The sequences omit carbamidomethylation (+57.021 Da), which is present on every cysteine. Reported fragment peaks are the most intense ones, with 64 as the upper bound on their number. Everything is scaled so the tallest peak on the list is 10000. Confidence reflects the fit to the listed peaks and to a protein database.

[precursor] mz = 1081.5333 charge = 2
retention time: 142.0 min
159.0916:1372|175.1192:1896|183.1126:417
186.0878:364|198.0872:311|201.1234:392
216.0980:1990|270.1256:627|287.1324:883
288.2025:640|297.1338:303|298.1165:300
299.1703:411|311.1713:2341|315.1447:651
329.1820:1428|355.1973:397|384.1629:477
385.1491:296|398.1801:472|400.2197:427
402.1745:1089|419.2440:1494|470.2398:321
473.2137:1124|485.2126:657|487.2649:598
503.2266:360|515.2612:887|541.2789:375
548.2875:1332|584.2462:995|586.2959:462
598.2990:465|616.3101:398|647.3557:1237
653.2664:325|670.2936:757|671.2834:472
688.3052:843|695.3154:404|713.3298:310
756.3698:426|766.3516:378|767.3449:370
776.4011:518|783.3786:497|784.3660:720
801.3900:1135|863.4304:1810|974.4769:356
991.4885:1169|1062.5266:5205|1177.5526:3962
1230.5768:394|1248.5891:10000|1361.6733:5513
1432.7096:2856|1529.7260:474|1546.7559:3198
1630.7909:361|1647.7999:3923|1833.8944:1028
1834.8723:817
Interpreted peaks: y11+ at 1248.5891, y12+ at 1361.6733, y9+ at 1062.5266, y10+ at 1177.5526, y15+ at 1647.7999, y14+ at 1546.7559, y13+ at 1432.7096, b3-H2O+ at 311.1713, int. SQ at 216.0980, y1+ at 175.1192, y7+ at 863.4304, y3+ at 419.2440, b3+ at 329.1820, imm(W) at 159.0916, y4+ at 548.2875, y5+ at 647.3557, y8+ at 991.4885, b7+ at 801.3900, int. WTNA at 473.2137, int. SQW at 402.1745, y16+ at 1833.8944, b4+ at 515.2612, b7-NH3+ at 784.3660, int. QW at 315.1447, y2+ at 288.2025, a4+ at 487.2649, y6+ at 776.4011, b7-H2O+ at 783.3786, y14-NH3+ at 1529.7260, b5-H2O+ at 598.2990, int. TNAI at 400.2197, b2-H2O+ at 183.1126, int. NAI at 299.1703, b5+ at 616.3101, y11-H2O+ at 1230.5768, b2+ at 201.1234, int. NA at 186.0878, int. SQWT at 503.2266, int. SQ-H2O at 198.0872, b6-NH3+ at 713.3298
Possible peptides:
1. ISQWTNAIADAQSEVEMLR (near certain)
PTMs: none | Chemical formula: C92H148N26O32S | Mass error: +2.2 ppm | Intensity explained: 84% | Bonds covered: 17 of 18 | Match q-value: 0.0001 | Taxon: Caenorhabditis elegans | Precursor neutral mass: 2161.052 Da | Stretches of unproven order: I1-S2

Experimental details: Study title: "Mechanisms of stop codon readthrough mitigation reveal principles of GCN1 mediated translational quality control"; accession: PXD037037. Organisms in this study: Caenorhabditis elegans and Homo sapiens. Peptides were generated by digestion with trypsin. Instrument: Q Exactive HF, HCD.